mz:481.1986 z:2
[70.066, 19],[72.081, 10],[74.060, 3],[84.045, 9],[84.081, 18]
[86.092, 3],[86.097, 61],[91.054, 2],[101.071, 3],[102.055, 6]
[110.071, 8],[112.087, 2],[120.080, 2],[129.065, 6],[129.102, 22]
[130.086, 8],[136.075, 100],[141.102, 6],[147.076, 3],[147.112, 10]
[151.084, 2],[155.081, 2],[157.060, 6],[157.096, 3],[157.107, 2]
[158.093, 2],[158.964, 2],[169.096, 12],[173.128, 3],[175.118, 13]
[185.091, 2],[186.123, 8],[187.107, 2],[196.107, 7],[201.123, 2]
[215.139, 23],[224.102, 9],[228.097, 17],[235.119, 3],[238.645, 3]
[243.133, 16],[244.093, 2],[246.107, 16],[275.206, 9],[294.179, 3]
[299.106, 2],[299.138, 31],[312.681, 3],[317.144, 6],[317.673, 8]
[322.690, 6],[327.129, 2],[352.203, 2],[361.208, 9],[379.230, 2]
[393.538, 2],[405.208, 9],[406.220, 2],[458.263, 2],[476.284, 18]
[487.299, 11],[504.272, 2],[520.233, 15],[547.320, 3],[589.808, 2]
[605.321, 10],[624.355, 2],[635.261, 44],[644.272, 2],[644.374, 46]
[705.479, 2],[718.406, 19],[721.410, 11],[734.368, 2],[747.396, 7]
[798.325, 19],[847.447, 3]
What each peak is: 136.075 imm(Y) | 635.261 y5 | 299.138 a2 | 798.325 y6 | 520.233 y4 | 175.118 y1 | 405.208 y3 | 84.045 imm(E-18) | 102.055 imm(E) | 74.060 imm(T) | 112.087 imm(R-17) | 158.093 y1-17 | 327.129 b2 | 157.107 y1-18
Interpretation: YYDDTER (0.99)
PTMs: none; Elemental formula: C41H56N10O17; Monoisotopic mass: 960.3825 Da; Precursor mass error: +0.2 ppm; Bond coverage: 5 of 6; From protein: Nucleolar pre-ribosomal-associated protein 1 (URB1, P34241); Position in protein: 1407-1413; Order not fixed by the main ion series: T5-E6

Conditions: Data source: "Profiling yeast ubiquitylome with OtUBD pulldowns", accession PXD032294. Sample source (organism): Saccharomyces cerevisiae. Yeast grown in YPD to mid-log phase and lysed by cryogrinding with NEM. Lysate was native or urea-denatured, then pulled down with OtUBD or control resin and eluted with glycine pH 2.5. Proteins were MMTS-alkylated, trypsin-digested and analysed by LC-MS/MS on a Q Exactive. The protein sample was treated with trypsin for digestion. Data acquired on Q Exactive.